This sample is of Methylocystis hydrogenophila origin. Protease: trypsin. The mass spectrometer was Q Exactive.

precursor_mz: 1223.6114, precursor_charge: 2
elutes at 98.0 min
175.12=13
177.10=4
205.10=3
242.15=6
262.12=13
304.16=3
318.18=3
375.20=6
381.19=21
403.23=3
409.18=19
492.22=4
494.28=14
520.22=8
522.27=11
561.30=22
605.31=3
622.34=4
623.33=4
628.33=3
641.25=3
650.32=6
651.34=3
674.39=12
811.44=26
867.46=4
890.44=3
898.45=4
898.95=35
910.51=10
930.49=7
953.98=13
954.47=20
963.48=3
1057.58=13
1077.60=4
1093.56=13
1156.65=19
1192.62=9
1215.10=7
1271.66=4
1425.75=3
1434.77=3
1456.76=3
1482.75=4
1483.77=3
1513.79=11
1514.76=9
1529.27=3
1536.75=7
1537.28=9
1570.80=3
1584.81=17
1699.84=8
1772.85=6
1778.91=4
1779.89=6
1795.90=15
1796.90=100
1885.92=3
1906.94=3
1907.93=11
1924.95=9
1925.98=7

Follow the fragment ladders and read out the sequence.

The precursor ion (m/z 1223.6114, charge 2+) has a neutral mass of 2445.208 Da.

Take water plus a proton (19.018) as the start and read the y series from the C-terminus:
y1 175.12: +156.10 = R
y2 304.16: +129.04 = E
y3 403.23: +99.07 = V
y5 561.30: +158.07 = tentatively A + S, or G + T, order unknown
y6 674.39: +113.09 = L/I
y7 811.44: +137.05 = H
y8 910.51: +99.07 = V
y9 1057.58: +147.07 = F
y10 1156.65: +99.07 = V
y11 1271.66: +115.01 = D
y? 1584.81: +313.15 = a gap, left open
y? 1699.84: +115.03 = D
y? 1796.90: +97.06 = P
y? 1924.95: +128.05 = Q
From the final y ion to the whole peptide (MH+): 521.27 = a gap, left open

For the b series, read from the N-terminus and start from a proton (1.007):
b2 205.10: +204.09 = tentatively F + G, order unknown
b3 262.12: +57.02 = G
b4 409.18: +147.06 = F
b5 522.27: +113.09 = L/I
b6 650.32: +128.05 = Q
b? 1885.92: +1235.60 = a gap, left open

These singly charged ions give only part of the sequence: <gap 204.09>GFLQPD<gap 313.15>DVFVHL<gap 158.07>VER. Any L could be I.

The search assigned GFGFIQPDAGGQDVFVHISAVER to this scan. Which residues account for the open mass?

204.09 = GF (calculated 204.090)
313.15 = AGGQ (calculated 313.139)
158.07 = SA (calculated 158.069)
The peptide's calculated mass is 2445.208 Da.

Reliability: 99%
Assigned peaks: 175.12: y1+; 177.10: a2+; 205.10: b2+; 242.15: int(IQ); 262.12: b3+; 304.16: y2+; 318.18: int(GFI); 381.19: a4+; 403.23: y3+; 409.18: b4+; 494.28: a5+; 522.27: b5+; 561.30: y5+; 622.34: a6+; 650.32: b6+; 674.39: y6+; 811.44: y7+; 890.44: y17-NH3++; 898.95: y17++; 910.51: y8+; 953.98: y18-H2O++; 954.47: y18-NH3++; 1057.58: y9+; 1156.65: y10+; 1215.10: parent-NH3++; 1271.66: y11+; 1456.76: y13+; 1513.79: y14+; 1584.81: y15+; 1699.84: y16+; 1772.85: b17+; 1778.91: y17-H2O+; 1779.89: y17-NH3+; 1796.90: y17+; 1885.92: b18+; 1906.94: y18-H2O+; 1907.93: y18-NH3+; 1924.95: y18+